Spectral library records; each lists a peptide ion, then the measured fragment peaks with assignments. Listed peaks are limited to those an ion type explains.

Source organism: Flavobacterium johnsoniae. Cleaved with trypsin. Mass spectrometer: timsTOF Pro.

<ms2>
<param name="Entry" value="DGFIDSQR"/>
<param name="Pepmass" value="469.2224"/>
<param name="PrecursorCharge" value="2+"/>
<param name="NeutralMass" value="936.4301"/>
<masses>205.096 303.177 320.126 373.184 390.210 487.224 505.237 618.322 765.392 822.411</masses>
<heights>1 2 6 2 26 4 85 100 14 4</heights>
<label>"internal GF" "y2" "b3" "y3-NH3" "y3" "y4-H2O" "y4" "y5" "y6" "y7"</label>
</ms2>
Certainty: secure